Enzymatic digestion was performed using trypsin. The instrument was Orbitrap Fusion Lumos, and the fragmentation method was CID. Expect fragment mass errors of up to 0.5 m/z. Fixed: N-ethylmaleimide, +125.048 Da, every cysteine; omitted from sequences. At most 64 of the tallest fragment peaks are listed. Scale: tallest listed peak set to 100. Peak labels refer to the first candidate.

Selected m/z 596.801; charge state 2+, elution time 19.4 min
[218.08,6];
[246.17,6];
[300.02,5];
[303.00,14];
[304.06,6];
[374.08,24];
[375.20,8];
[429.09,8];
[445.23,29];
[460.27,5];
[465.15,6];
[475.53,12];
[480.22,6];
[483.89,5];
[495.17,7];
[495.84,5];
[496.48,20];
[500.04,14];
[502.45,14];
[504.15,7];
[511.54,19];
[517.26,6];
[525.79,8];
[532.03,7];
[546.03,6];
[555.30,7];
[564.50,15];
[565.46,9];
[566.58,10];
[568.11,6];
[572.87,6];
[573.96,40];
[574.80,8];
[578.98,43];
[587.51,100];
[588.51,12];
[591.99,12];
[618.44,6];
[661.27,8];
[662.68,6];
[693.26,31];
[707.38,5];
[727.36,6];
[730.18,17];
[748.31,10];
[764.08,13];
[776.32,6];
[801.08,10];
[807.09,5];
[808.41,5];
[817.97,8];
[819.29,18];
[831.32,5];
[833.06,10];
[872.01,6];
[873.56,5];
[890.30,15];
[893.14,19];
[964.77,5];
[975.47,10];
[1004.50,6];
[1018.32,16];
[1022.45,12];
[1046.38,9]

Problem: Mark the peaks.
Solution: 246.17 (y2 +AR), 303.00 (y3 +G), 374.08 (y4 +A), 445.23 (y5 +A), 591.99 (y6 +F), 693.26 (y7 +T), 764.08 (y8 +A), 893.14 (y9 +E), 1022.45 (y10 +E), 511.54 (y10^2), 300.02 (b3 +AVE), 429.09 (b4 +E), 500.04 (b5 +A), 748.31 (b7 +TF), 819.29 (b8 +A), 890.30 (b9 +A), 1018.32 (b11 +GA), 1004.50 (y10-H2O), 730.18 (b7-H2O), 587.51 (precursor-H2O^2), 375.20 (y4 M+1)

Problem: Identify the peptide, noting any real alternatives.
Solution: AVEEATFAAGAR
Posterior probability: 0.99
Next best: none in contention

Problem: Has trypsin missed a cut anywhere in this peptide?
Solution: Zero.

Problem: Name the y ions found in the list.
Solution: y2, y3, y4, y5, y6, y7, y8, y9 and y10.

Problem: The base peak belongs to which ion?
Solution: m/z 587.51 is identified as precursor-H2O^2, representing the whole peptide after loss of water.

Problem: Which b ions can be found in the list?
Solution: b3, b4, b5, b7, b8, b9 and b11.